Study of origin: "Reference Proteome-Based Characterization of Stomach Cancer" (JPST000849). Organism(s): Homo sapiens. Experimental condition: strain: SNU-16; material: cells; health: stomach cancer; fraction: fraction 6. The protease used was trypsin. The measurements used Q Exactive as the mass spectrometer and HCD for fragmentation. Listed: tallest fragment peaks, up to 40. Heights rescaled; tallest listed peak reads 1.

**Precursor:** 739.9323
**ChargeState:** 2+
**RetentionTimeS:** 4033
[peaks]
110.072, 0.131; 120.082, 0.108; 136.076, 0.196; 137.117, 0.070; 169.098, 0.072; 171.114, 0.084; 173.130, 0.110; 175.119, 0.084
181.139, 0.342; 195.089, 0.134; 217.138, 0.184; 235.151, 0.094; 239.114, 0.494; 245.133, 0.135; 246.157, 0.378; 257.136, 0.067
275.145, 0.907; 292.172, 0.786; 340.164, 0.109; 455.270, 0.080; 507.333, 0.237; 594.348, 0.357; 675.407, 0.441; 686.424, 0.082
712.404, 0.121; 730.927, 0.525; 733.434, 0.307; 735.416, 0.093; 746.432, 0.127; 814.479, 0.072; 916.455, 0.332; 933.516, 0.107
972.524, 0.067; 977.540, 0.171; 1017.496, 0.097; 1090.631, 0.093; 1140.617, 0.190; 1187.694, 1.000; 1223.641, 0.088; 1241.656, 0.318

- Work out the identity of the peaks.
  181.14 is y(1) | 507.33 is y(5) | 733.43 is y(7) | 1090.63 is y(10) | 1187.69 is y(11) | 594.35 is y(11)^2 | 675.41 is y(12)^2 | 292.17 is b(2) | 746.43 is b(6) | 972.52 is b(8) | 235.15 is y(2)-NH3 | 275.15 is b(2)-NH3 | 730.93 is p-H2O^2 | 171.11 is internal VA | 120.08 is immonium F

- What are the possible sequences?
  * ER(+6.02)PPFIPEGVVAR(+6.02) 99%